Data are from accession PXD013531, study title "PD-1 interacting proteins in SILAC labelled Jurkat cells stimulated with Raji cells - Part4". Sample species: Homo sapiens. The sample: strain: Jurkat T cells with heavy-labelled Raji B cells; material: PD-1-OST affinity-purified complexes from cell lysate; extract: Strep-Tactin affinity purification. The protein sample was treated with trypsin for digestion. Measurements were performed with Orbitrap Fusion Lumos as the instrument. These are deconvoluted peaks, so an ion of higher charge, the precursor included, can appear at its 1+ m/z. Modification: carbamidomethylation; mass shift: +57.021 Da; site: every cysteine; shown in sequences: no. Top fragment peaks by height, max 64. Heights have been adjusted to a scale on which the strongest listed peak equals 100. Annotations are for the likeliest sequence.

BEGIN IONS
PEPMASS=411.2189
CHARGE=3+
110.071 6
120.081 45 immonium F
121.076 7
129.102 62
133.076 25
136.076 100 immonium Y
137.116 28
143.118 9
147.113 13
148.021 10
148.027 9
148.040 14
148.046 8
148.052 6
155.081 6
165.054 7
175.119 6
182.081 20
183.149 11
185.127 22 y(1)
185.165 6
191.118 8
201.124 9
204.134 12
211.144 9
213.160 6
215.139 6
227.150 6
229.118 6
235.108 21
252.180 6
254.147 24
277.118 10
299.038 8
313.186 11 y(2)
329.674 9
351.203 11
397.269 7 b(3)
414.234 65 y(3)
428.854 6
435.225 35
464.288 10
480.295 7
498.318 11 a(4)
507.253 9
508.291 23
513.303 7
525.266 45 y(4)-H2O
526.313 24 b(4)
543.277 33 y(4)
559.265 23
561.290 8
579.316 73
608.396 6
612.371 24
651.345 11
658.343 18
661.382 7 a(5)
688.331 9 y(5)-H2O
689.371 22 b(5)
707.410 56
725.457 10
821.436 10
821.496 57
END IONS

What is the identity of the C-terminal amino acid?
Arginine (R).

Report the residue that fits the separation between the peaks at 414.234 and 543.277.
The interval measures 129.043 and matches glutamate (E), residue mass 129.043.

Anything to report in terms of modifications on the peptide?
Yes, the peptide has a heavy SILAC label on K1 and a heavy SILAC label on R9.

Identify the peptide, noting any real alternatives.
K(+8.01)IFEYETQR(+10.01)
Probability correct: 0.99

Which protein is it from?
Emerin (EMD, P50402), residues 37 to 45.

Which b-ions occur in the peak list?
b3, b4 and b5.

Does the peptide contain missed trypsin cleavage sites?
Zero missed sites.

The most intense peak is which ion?
The identity of the m/z 136.076 peak is immonium Y: the immonium ion of tyrosine.